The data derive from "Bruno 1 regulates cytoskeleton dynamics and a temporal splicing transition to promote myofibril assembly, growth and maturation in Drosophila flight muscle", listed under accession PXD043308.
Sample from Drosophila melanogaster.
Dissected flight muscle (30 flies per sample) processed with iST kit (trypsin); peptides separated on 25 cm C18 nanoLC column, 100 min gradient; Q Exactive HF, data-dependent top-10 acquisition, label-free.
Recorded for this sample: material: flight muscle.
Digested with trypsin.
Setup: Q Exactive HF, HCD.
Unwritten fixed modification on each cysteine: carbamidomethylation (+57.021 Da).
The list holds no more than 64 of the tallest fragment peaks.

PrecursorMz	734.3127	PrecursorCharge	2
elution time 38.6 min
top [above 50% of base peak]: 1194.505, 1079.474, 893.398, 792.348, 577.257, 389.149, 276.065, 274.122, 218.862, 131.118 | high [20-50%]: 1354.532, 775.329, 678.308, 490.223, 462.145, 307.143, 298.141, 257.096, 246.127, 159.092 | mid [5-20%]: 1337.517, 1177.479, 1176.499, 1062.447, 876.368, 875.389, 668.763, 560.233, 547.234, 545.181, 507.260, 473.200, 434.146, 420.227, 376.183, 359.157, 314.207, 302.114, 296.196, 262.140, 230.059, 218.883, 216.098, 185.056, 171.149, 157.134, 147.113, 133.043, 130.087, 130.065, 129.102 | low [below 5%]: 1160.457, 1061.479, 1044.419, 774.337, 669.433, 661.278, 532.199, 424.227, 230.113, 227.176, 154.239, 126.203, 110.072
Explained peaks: y1 +K (147.113); y2 +D (262.140); y3 +N (376.183); y4 +N (490.223); y5 +S (577.257); y6 +T (678.308); y7 +N (792.348); y8 +T (893.398); y9 +W (1079.474); y10 +D (1194.505); y11 +C (1354.532); b2 +IC (274.122); b3 +D (389.149); y1-18 (129.102); y1-17 (130.087); y3-17 (359.157); y4-17 (473.200); y5-17 (560.233); y6-17 (661.278); y7-18 (774.337); y8-18 (875.389); y8-17 (876.368); y9-17 (1062.447); y10-18 (1176.499); y10-17 (1177.479); y11-17 (1337.517); y11-18^2 (668.763); a2 (246.127); int(TN) (216.098); int(CD) (276.065); int(DW) (302.114); int(CDW) (462.145); imm. C(cam) (133.043); imm. W (159.092)
Proposed sequence: ICDWTNTSNNDK (confidence 0.99)
Molecular formula: C59H90N18O24S; Cleavages seen: 11 of 11; Source protein: Eukaryotic translation initiation factor 3 subunit D-1 (eIF3d1, Q9VCK0); Protein's organism: Drosophila melanogaster; Precursor neutral mass: 1466.611 Da